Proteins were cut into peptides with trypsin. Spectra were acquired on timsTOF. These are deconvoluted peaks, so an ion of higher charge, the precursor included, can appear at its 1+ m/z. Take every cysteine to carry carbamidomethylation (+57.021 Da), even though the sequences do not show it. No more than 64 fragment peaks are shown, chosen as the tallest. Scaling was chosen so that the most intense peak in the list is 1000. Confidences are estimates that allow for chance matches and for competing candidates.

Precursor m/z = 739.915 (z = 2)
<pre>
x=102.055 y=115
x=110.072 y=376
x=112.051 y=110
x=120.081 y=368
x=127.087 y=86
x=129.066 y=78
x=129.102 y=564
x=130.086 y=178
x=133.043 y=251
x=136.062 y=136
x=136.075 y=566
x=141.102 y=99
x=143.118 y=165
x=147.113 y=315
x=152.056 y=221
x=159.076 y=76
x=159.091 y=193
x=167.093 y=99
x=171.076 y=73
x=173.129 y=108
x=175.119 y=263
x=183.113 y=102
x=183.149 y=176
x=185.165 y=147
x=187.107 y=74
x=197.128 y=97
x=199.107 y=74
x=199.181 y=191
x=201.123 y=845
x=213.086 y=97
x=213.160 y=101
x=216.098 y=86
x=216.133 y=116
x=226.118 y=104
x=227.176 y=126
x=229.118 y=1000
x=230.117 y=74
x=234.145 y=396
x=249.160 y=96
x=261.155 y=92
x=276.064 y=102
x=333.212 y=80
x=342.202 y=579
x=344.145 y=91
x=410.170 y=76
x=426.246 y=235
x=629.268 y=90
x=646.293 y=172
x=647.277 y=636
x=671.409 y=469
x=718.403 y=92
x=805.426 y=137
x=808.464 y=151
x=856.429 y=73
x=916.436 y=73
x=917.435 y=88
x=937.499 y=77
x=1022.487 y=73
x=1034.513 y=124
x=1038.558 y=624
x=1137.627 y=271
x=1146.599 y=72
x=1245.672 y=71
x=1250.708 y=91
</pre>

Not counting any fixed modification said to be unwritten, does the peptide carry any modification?
None to report.

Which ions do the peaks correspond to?
102.055: immonium E; 110.072: immonium H; 129.102: y1-18; 130.086: y1-17; 147.113: y1; 185.165: internal LV-28; 187.107: internal VS; 199.181: internal LL-28; 201.123: a2; 213.160: internal LV; 216.133: y2-18; 226.118: internal PQ; 227.176: internal LL; 229.118: b2; 234.145: y2; 333.212: y3; 342.202: b3; 671.409: y6; 808.464: y7; 1038.558: y9; 1137.627: y10; 1245.672: b11; 1250.708: y11

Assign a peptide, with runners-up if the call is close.
DLLVTEHPQLVSK (prob. 99%)

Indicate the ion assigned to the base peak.
At m/z 229.118: b2, corresponding to the first 2 residues (DL), charge 1+.

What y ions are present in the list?
y1, y2, y3, y6, y7, y9, y10 and y11.

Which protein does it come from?
Carboxypeptidase A1 (Cpa1, Q7TPZ8), residues 133 to 145.